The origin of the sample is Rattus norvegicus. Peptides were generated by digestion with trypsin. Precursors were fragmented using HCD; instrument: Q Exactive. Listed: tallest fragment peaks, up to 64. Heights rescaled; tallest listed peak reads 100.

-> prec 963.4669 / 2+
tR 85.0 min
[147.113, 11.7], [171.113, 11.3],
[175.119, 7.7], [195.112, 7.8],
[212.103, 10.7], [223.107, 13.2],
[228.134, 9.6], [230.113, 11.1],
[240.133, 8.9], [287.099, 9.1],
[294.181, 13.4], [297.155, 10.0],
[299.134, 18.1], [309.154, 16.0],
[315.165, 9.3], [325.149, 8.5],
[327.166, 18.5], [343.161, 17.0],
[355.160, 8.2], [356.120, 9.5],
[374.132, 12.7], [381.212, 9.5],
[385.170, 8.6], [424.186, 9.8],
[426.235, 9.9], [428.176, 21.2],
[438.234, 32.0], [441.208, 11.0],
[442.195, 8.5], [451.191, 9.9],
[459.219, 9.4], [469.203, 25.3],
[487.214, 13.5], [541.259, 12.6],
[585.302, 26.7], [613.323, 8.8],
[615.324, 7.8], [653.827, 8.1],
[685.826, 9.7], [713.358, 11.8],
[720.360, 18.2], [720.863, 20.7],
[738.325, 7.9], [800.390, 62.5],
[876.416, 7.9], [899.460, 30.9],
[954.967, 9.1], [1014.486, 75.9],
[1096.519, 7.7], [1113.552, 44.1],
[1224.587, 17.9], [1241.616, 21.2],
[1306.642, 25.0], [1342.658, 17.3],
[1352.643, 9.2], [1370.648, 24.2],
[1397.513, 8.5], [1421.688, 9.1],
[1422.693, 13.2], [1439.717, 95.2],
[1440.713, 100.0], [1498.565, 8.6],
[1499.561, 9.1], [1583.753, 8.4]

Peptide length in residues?
The peptide has 19 residues.

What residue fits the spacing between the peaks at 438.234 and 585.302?
Gap: 147.068 | Match: phenylalanine (F) | Residue mass: 147.068

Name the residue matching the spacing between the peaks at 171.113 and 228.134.
The gap is 57.021, which matches glycine (G), residue mass 57.021.

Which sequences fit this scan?
1. LGGDGSPTQVDVSQFGSFK (firm)

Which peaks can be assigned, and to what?
1440.713 -> y13+ 13C, 1439.717 -> y13+, 1014.486 -> y9+, 800.390 -> y7+, 1113.552 -> y10+, 438.234 -> y4+, 899.460 -> y8+, 585.302 -> y5+, 469.203 -> b6-H2O+, 1241.616 -> y11+, 720.863 -> y13++ 13C, 327.166 -> int PTQ, 720.360 -> y13++, 1224.587 -> y11-NH3+, 1342.658 -> y12+, 343.161 -> b4+, 309.154 -> int PTQ-H2O, 487.214 -> b6+, 294.181 -> y2+, 1422.693 -> y13-NH3+, 541.259 -> int PTQVD, 713.358 -> y6+, 147.113 -> y1+, 171.113 -> b2+, 230.113 -> int TQ, 212.103 -> int TQ-H2O, 426.235 -> int PTQV, 228.134 -> b3+, 381.212 -> y3+, 459.219 -> a6+, 315.165 -> a4+, 287.099 -> int GGDG, 325.149 -> b4-H2O+, 1583.753 -> y15+, 1096.519 -> y10-NH3+

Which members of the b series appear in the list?
b2, b3, b4 and b6.